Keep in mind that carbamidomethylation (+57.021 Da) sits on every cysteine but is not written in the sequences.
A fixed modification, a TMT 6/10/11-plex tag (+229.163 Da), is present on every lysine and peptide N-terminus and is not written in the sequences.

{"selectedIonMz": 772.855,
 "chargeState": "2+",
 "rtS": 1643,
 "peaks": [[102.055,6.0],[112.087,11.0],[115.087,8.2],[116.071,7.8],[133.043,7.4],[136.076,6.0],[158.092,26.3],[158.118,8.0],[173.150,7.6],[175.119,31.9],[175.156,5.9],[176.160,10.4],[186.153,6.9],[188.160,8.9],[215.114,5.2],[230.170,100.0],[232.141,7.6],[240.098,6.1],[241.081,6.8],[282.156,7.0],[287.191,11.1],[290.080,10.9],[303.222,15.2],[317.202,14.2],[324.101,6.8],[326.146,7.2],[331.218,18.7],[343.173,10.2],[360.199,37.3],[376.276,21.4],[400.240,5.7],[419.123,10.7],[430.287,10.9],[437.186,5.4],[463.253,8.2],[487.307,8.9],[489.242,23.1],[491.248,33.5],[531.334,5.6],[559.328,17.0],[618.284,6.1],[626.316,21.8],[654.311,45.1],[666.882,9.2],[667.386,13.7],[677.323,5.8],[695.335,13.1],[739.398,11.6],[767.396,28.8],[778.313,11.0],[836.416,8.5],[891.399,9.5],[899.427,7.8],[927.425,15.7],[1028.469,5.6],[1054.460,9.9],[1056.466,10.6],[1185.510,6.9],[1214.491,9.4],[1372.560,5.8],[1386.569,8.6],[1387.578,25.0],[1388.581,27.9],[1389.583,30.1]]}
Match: TCYICEEQGR (prob. 99%)
Matched intensity: 64%; Bond coverage: 9 of 9; Source protein: Myeloid/lymphoid or mixed-lineage leukemia; translocated to, 6 (Mllt6, B1AR10); Location: 119-128; Species: Mus musculus; Neutral mass: 1543.695 Da; Residues the ladder does not order: none
Peak annotations: 102.055 = immonium E, 112.087 = immonium R-NH3, 133.043 = immonium C(cam), 136.076 = immonium Y, 158.092 = y_1-NH3, 175.119 = y_1, 215.114 = y_2-NH3, 230.170 = tag ion, 232.141 = y_2, 290.080 = int. CE, 303.222 = a_1, 324.101 = int. CY, 331.218 = b_1, 343.173 = y_3-NH3, 360.199 = y_3, 419.123 = int. CEE, 437.186 = int. CYI, 463.253 = a_2, 489.242 = y_4, 491.248 = b_2, 618.284 = y_5, 626.316 = a_3, 654.311 = b_3, 739.398 = a_4, 767.396 = b_4, 778.313 = y_6, 891.399 = y_7, 899.427 = a_5, 927.425 = b_5, 1028.469 = a_6, 1054.460 = y_8, 1056.466 = b_6, 1185.510 = b_7, 1214.491 = y_9

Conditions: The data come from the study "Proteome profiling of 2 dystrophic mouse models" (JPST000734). The sample was prepared from Mus musculus. The sample: strain: C57BL/6 background; material: tibialis anterior muscle; health: mixed: healthy and Duchenne muscular dystrophy models; multiplexed genotypes: wild type, mdx, mdx52 (3 mice each); fraction: IEF fraction 52. Digestion enzyme: trypsin. Spectra from Q Exactive, fragmentation method HCD.